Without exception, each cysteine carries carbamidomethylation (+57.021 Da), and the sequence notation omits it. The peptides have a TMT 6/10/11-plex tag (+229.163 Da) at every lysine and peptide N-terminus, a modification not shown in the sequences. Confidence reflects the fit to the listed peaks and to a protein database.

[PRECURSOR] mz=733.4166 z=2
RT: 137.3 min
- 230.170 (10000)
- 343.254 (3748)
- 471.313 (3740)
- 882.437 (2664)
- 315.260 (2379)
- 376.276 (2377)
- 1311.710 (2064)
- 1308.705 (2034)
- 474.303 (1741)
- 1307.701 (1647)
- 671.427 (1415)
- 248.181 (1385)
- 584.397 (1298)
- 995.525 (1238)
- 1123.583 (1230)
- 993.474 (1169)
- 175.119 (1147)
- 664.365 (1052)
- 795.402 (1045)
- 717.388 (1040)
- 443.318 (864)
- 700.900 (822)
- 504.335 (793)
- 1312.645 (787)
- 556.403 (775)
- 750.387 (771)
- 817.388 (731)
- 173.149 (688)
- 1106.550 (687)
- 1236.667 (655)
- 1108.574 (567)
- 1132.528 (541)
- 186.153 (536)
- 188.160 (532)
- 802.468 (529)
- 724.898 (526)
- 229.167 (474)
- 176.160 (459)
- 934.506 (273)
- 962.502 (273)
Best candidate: LQISMCQK, high, 99%
Mods: only the fixed ones; Elemental formula: C57[13C]8H114N14[15N]2O17S2; Explained intensity: 65%; Bond coverage: 7 of 7; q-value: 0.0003; Taxon: Homo sapiens; Neutral mass: 1464.819 Da; Residues the ladder does not order: none
Ion assignments:
tag ion: 230.170
a1: 315.260
b1: 343.254
y1: 376.276
a2: 443.318
b2: 471.313
y2: 504.335
a3: 556.403
b3: 584.397
y3: 664.365
b4: 671.427
p-17^2+: 724.898
y4: 795.402
b5: 802.468
y5: 882.437
a6: 934.506
b6: 962.502
y6: 995.525
y7-17: 1106.550
y7: 1123.583

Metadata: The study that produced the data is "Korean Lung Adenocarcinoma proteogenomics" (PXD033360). Derived from Homo sapiens. The digestion used trypsin. Fragmentation by HCD; spectra measured on Q Exactive.